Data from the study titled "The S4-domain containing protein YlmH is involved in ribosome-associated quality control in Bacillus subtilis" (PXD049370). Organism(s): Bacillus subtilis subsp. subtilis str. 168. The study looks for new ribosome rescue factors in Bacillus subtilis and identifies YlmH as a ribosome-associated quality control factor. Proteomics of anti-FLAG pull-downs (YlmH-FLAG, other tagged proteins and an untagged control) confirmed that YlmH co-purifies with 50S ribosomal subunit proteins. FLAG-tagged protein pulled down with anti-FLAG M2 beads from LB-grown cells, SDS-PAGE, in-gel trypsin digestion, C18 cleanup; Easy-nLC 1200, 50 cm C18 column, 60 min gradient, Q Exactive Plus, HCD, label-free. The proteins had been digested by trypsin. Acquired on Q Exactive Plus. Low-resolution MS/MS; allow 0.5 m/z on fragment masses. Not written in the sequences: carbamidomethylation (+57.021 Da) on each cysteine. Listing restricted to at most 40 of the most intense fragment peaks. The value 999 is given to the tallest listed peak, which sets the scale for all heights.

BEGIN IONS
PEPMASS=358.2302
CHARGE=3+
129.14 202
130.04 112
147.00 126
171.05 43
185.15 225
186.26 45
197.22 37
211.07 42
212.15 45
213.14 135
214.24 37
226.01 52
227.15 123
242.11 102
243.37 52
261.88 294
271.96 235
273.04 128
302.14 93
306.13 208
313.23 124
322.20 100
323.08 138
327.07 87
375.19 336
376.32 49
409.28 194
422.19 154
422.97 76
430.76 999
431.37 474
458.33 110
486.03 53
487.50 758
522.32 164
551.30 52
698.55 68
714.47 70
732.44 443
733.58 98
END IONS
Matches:
- VIKPLFLDK, confident, 99%
Mods: none
Calculated mass: 1071.6692 Da
Precursor mass error: -0.4 ppm
Share of listed intensity explained: 61%
Bond coverage: 6 of 8
Protein: DNA methyltransferase A (dnmA, O31504)
Residues: 305-313
Stretches of unproven order: P4-L5, L7-D8
Peak labels: 129.14 (y1-H2O), 147.00 (y1), 171.05 (b3++), 185.15 (a2), 213.14 (b2), 261.88 (y4++), 313.23 (a3), 375.19 (y3), 376.32 (y3 isotope), 430.76 (y7++), 487.50 (y8++), 522.32 (y4), 551.30 (b5), 698.55 (b6), 714.47 (y6-H2O), 732.44 (y6), 733.58 (y6 isotope)